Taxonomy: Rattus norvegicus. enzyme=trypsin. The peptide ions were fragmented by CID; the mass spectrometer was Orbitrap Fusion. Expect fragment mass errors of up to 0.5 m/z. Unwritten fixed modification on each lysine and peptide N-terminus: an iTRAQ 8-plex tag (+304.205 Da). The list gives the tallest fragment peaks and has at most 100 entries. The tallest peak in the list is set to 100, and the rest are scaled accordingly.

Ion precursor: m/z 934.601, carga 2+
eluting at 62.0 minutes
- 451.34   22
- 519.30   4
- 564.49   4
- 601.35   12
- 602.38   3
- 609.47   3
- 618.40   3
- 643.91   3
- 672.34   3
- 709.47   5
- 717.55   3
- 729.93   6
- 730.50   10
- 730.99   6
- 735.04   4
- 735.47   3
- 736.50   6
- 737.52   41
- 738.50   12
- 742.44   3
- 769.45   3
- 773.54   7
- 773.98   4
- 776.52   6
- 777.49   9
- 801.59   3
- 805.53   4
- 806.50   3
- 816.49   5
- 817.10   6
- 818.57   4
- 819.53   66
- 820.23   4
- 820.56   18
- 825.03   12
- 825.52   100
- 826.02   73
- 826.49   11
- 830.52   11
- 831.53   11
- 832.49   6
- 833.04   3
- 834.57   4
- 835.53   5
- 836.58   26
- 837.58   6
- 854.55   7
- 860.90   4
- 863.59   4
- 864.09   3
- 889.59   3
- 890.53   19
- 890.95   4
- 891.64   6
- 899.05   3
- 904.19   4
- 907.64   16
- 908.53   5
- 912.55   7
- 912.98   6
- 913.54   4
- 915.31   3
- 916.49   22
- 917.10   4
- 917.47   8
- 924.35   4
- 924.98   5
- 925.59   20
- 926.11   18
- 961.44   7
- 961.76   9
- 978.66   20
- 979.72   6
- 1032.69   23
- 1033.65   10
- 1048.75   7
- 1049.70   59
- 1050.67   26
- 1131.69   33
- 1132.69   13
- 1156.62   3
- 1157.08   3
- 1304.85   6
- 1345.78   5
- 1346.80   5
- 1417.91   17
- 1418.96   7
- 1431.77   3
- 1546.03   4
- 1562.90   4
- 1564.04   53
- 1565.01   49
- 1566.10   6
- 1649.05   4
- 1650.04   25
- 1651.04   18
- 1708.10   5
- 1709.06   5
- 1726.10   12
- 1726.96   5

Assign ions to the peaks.
  451.34 y1 +K
  564.49 y2 +L
  819.53 y5 +PGT
  890.53 y6 +A
  1032.69 y8 +AA
  1131.69 y9 +V
  737.52 b1 +K
  836.58 b2 +V
  907.64 b3 +A
  978.66 b4 +A
  1049.70 b5 +A
  1304.85 b8 +PGT
  1417.91 b9 +L
  801.59 y5-H2O
  818.57 b2-H2O
  889.59 b3-H2O
  961.76 b4-NH3 or y7
  925.59 p-H2O(2+)
  738.50 b1 M+1
  837.58 b2 M+1
  908.53 b3 M+1
  979.72 b4 M+1
  1033.65 y8 M+1
  1050.67 b5 M+1
  1132.69 y9 M+1
  1418.96 b9 M+1

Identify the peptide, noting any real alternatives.
1. KVAAAPGTLK | 99%

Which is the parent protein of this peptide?
Large ribosomal subunit protein uL30 (rCG_30479, A6JFB7), residues 10 to 19 (other genes whose proteins hold it: 2).